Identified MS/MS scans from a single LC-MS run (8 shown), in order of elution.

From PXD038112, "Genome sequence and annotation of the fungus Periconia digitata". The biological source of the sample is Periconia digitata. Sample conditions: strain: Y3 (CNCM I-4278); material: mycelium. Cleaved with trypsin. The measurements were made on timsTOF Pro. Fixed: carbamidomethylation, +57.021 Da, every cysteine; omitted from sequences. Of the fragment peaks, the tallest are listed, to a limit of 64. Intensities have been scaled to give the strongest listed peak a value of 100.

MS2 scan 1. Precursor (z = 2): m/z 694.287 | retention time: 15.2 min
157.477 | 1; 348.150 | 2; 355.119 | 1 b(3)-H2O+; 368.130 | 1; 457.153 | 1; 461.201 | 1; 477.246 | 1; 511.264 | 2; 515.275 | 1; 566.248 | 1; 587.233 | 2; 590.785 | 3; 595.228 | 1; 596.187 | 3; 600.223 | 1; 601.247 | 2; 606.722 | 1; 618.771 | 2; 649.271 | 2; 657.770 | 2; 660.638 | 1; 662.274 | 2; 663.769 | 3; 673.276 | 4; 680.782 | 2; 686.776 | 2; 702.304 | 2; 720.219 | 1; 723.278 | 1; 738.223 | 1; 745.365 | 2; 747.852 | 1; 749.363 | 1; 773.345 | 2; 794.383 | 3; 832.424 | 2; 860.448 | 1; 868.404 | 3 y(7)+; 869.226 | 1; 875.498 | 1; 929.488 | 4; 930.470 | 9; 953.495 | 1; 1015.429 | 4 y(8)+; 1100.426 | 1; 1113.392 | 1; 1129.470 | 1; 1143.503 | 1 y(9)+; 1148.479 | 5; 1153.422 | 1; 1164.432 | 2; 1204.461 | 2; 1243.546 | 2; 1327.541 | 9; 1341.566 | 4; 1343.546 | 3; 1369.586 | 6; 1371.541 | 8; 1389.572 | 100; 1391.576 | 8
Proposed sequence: DEQM(+15.99)DYLNESK
Est. probability: 0.90

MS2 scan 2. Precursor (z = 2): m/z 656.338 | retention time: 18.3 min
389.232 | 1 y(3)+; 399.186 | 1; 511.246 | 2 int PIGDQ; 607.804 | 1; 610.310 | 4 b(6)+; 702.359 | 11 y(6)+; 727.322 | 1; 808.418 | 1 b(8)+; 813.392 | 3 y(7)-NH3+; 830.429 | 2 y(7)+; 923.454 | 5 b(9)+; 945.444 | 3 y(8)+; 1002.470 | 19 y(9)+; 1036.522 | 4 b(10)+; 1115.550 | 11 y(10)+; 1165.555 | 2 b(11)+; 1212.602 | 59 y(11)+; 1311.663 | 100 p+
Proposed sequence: VPIGDQPTDIEK
Est. probability: 0.99

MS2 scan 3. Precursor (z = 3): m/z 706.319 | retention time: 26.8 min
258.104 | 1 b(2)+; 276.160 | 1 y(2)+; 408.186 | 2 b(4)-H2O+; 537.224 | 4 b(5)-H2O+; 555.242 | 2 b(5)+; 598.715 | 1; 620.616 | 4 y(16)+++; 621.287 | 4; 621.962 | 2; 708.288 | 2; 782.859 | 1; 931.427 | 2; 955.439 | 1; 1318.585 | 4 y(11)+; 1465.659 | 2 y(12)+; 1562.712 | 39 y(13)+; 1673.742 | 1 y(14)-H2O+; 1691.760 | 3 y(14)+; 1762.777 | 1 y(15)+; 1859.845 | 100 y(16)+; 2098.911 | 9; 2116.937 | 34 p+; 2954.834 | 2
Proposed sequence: EQPAEPFGDESHQFIETR
Est. probability: 0.90

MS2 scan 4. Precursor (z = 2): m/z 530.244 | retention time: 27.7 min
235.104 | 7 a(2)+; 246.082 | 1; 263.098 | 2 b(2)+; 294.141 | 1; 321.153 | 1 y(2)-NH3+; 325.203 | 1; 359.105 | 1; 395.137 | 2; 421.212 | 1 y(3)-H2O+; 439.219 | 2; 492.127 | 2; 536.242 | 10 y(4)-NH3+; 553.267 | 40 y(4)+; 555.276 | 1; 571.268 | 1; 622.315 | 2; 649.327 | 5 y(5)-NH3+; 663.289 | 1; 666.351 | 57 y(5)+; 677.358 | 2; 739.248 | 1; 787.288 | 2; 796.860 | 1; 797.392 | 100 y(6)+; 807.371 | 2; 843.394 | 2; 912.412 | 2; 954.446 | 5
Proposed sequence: DFMINTYR
Est. probability: 0.90

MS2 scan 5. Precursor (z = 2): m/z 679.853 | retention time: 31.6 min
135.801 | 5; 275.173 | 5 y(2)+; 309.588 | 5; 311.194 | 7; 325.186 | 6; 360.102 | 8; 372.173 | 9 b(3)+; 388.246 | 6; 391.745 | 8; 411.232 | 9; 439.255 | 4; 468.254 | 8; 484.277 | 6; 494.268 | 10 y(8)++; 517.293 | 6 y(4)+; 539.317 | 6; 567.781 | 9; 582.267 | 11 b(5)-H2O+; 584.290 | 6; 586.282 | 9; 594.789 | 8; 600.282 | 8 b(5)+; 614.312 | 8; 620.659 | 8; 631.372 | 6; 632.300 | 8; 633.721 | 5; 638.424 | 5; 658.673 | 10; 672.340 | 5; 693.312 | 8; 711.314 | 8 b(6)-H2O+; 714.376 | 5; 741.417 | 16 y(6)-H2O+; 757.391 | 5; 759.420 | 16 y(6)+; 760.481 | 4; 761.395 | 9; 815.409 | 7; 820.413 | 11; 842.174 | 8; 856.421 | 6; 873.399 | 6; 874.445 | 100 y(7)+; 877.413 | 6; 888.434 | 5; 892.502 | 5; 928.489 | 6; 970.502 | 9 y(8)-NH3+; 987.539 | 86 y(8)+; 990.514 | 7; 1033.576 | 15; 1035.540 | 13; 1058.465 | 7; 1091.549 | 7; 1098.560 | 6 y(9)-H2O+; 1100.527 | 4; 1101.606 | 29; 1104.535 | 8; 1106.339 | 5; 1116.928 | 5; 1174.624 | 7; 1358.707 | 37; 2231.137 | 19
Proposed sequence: ELEIDELEIQK
Est. probability: 0.99

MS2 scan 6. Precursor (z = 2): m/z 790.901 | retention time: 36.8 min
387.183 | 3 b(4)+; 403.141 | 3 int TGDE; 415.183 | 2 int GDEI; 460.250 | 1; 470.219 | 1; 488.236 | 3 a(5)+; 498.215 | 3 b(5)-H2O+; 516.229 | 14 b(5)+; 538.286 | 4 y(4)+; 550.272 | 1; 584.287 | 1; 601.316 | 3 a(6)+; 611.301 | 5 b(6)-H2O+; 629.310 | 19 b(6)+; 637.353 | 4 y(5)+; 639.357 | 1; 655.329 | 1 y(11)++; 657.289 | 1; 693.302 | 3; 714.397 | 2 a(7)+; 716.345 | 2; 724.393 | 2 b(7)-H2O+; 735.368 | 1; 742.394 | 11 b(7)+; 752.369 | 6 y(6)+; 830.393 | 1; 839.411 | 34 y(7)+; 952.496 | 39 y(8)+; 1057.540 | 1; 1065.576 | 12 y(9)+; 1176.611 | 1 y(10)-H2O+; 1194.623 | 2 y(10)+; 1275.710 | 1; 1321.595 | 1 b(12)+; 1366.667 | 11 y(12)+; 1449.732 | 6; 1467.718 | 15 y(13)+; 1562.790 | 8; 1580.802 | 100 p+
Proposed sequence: ITGDEIISDVYDLK
Est. probability: 0.99

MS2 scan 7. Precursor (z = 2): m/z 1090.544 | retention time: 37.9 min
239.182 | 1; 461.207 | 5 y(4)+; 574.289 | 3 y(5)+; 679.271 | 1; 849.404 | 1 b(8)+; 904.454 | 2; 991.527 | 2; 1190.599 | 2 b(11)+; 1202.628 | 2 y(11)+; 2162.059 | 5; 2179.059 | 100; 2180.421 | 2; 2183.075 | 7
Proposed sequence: GILGYTEDEIVSTDLIGDNR
Est. probability: 0.90

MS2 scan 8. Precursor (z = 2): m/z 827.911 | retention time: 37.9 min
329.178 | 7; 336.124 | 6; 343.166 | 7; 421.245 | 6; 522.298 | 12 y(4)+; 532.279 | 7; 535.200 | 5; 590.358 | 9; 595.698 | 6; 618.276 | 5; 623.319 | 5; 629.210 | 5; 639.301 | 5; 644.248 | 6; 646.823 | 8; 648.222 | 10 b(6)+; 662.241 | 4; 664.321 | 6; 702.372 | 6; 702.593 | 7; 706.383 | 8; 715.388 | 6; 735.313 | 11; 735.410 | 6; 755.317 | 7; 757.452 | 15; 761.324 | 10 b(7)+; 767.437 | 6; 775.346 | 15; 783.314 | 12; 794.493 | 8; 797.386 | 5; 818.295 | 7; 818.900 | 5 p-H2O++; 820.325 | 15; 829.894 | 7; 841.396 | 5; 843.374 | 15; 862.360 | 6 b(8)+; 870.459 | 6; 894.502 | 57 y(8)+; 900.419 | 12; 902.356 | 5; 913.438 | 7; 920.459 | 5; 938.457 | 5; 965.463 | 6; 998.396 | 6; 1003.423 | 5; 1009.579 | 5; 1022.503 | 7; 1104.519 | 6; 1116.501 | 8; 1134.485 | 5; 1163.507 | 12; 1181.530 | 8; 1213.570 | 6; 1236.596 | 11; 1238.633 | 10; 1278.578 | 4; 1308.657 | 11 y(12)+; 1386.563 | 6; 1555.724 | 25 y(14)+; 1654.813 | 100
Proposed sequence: VSCADDITSALSFIR
Est. probability: 0.90